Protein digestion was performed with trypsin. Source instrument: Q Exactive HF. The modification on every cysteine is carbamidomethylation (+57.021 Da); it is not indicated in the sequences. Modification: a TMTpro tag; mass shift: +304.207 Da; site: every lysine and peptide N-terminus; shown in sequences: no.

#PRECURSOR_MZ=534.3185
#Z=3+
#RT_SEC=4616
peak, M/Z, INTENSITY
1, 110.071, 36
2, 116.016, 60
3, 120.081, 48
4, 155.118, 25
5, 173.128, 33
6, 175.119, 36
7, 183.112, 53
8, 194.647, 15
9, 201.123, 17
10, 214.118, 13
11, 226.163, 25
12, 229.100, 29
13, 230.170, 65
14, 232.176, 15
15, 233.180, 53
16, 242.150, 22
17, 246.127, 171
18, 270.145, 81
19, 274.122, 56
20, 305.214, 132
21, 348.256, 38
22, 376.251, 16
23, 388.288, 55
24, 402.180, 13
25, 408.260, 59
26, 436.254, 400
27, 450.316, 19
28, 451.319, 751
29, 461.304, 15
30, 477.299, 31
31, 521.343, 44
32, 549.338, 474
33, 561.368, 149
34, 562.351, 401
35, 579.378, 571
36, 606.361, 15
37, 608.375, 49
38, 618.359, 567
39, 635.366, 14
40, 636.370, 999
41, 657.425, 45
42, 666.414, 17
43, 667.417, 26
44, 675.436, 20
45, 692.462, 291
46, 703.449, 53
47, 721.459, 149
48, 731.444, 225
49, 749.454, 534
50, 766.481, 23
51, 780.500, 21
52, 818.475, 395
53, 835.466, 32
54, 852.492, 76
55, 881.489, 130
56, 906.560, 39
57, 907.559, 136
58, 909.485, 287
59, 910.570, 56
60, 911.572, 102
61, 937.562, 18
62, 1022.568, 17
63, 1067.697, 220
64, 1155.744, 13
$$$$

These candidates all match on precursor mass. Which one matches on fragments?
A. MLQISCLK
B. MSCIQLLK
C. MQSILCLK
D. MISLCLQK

Answer: D

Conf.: confident, 99%
Peak annotations: 451.319 (y1) | 226.163 (y1(2+)) | 579.378 (y2) | 692.462 (y3) | 852.492 (y4) | 436.254 (b1) | 549.338 (b2) | 636.370 (b3) | 749.454 (b4) | 909.485 (b5) | 1022.568 (b6) | 561.368 (y2-18) | 562.351 (y2-17) | 675.436 (y3-17) | 835.466 (y4-17) | 618.359 (b3-18) | 731.444 (b4-18) | 408.260 (a1) | 521.343 (a2) | 608.375 (a3) | 721.459 (a4) | 881.489 (a5) | 173.128 (int. IS-28) | 183.112 (int. IS-18) | 201.123 (int. IS) | 242.150 (int. LQ) | 246.127 (int. LC-28) | 274.122 (int. LC) | 402.180 (int. CLQ) | 305.214 (tag ion)